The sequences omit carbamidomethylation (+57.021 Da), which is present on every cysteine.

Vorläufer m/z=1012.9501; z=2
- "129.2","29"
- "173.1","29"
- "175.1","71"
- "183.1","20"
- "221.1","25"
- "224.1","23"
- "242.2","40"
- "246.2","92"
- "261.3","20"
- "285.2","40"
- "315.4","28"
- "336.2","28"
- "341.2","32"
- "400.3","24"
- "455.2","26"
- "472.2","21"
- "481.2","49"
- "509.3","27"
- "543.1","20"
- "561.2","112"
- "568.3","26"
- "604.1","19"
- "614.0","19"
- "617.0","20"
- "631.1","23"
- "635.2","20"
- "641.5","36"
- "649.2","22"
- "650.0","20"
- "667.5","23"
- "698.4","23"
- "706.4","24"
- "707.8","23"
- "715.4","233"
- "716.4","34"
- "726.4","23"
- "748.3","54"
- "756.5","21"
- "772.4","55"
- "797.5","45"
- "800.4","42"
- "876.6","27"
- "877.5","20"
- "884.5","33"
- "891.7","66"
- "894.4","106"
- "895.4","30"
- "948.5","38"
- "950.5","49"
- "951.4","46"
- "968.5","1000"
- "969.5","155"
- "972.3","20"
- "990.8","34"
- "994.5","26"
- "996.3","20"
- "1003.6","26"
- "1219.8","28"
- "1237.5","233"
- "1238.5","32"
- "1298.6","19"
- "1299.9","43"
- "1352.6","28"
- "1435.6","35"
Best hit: QLFHM(ox)DPSGTFVQCDAR
Certainty: firm, 99%
Bonds covered: 8 of 16
Protein match: Proteasome subunit alpha type-5 (PSMA5, P28066)
Organism: Homo sapiens
Peptide ends: one end was not made by the enzyme
Order taken from the database: Q1-L2, F3-M5, P7-T10, Q13-D15
Fragment annotation:
- "129.2","29" unknown
- "173.1","29" unknown
- "175.1","71" y1
- "183.1","20" unknown
- "221.1","25" unknown
- "224.1","23" b2-H2O
- "242.2","40" b2
- "246.2","92" y2
- "261.3","20" unknown
- "285.2","40" unknown
- "315.4","28" unknown
- "336.2","28" unknown
- "341.2","32" unknown
- "400.3","24" unknown
- "455.2","26" unknown
- "472.2","21" unknown
- "481.2","49" unknown
- "509.3","27" b4-NH3
- "543.1","20" unknown
- "561.2","112" unknown
- "568.3","26" unknown
- "604.1","19" unknown
- "614.0","19" unknown
- "617.0","20" unknown
- "631.1","23" unknown
- "635.2","20" unknown
- "641.5","36" unknown
- "649.2","22" y5
- "650.0","20" unknown
- "667.5","23" unknown
- "698.4","23" unknown
- "706.4","24" unknown
- "707.8","23" unknown
- "715.4","233" unknown
- "716.4","34" unknown
- "726.4","23" unknown
- "748.3","54" y6
- "756.5","21" unknown
- "772.4","55" unknown
- "797.5","45" unknown
- "800.4","42" unknown
- "876.6","27" unknown
- "877.5","20" unknown
- "884.5","33" unknown
- "891.7","66" unknown
- "894.4","106" unknown
- "895.4","30" y7
- "948.5","38" unknown
- "950.5","49" unknown
- "951.4","46" unknown
- "968.5","1000" unknown
- "969.5","155" unknown
- "972.3","20" unknown
- "990.8","34" unknown
- "994.5","26" unknown
- "996.3","20" unknown
- "1003.6","26" unknown
- "1219.8","28" unknown
- "1237.5","233" y11
- "1238.5","32" y11 M+1
- "1298.6","19" unknown
- "1299.9","43" unknown
- "1352.6","28" y12
- "1435.6","35" unknown

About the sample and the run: Sample source (organism): Homo sapiens. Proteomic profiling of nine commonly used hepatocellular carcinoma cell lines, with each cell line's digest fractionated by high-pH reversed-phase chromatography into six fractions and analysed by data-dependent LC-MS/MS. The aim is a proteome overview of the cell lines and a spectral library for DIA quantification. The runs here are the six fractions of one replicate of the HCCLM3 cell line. Sample conditions: run type: fraction series; strain: HCCLM3; material: cultured cells; health: hepatocellular carcinoma; medium: DMEM with 10% fetal bovine serum; extract: whole-cell lysate tryptic peptides, high-pH reversed-phase fractionated; fraction: 5. The protease used was trypsin. The peptide ions were fragmented by HCD; the mass spectrometer was Q Exactive HF. Fragments were measured at unit resolution, so match them within 0.5 m/z.